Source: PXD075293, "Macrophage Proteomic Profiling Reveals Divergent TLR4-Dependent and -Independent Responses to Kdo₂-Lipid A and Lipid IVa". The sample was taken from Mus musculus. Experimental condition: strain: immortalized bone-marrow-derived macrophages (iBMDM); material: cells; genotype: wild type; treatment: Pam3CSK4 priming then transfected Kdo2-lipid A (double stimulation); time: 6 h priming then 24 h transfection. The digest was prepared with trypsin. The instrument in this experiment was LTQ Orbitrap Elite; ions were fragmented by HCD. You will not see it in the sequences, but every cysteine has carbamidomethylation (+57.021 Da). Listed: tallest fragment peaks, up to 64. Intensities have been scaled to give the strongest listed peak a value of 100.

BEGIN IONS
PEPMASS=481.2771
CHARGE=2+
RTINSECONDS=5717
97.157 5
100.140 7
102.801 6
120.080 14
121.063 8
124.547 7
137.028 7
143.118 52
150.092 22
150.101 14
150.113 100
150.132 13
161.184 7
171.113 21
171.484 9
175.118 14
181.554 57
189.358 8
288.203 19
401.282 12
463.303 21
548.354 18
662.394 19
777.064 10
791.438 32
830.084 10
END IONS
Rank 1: GLENFLLR
ID confidence: 0.99
Formula: C44H72N12O12 | Calculated mass: 960.5393 Da | Matched intensity: 39% | Cleavages seen: 6 of 7 | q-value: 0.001 | Measured neutral mass: 960.540 Da | Specificity: one end was not made by the enzyme | Order taken from the database: G1-L2
Peak identities:
  120.080 imm F
  143.118 a2
  171.113 b2
  175.118 y1
  288.203 y2
  401.282 y3
  548.354 y4
  662.394 y5
  791.438 y6